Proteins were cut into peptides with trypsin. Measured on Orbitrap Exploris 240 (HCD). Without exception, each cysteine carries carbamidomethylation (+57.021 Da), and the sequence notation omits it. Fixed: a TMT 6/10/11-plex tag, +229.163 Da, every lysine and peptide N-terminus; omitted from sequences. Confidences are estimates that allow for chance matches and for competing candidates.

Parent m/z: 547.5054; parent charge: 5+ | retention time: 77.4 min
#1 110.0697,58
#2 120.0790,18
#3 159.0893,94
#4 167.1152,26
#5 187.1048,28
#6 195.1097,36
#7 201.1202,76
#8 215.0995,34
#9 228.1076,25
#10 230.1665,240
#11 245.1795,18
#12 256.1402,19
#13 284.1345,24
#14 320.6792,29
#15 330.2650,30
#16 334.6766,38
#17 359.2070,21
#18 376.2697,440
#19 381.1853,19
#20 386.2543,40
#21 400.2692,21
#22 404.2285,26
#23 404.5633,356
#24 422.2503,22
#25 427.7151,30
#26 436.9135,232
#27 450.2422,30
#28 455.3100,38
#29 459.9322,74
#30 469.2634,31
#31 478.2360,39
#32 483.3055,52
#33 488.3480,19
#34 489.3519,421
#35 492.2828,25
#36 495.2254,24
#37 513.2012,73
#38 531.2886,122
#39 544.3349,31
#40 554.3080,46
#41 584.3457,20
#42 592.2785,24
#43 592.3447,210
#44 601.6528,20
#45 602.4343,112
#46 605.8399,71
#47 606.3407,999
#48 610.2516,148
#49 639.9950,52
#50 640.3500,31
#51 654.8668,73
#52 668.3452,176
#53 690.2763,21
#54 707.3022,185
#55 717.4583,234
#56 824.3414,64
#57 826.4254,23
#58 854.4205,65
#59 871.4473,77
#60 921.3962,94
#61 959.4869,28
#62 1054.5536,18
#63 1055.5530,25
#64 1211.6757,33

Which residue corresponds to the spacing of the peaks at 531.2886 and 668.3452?
Subtraction gives 137.0566, which matches the residue mass of histidine (H) (137.0589).

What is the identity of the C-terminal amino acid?
K, lysine.

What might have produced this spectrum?
1) ETAHWKPPPWNDVDILK | confident, 99%

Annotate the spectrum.
110.0697 (imm. H), 159.0893 (imm. W), 167.1152 (int PP-CO), 187.1048 (int DV-CO), 195.1097 (int PP), 215.0995 (int DV), 230.1665 (cleaved tag), 245.1795 (y2++), 256.1402 (int PW-CO), 284.1345 (int PW), 334.6766 (b4++), 359.2070 (b1), 376.2697 (y1), 381.1853 (int PPW), 404.5633 (b6+++), 427.7151 (b5++), 436.9135 (b7+++), 455.3100 (int KP), 469.2634 (b8+++), 478.2360 (int PPPW), 489.3519 (y2), 495.2254 (int PPWN), 513.2012 (int PWND), 531.2886 (b3), 544.3349 (int WK), 592.2785 (int PPPWN), 601.6528 (b11+++), 602.4343 (y3), 606.3407 (b6++), 610.2516 (int PPWND), 639.9950 (b12+++), 640.3500 (a4), 654.8668 (b7++), 668.3452 (b4), 707.3022 (int PPPWND), 717.4583 (y4), 826.4254 (a5), 854.4205 (b5), 959.4869 (b12++), 1211.6757 (b6)

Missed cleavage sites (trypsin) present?
No.

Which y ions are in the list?
y1, y2, y3 and y4.

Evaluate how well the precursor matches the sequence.
Calc. m/z 547.5124, error -12.9 ppm.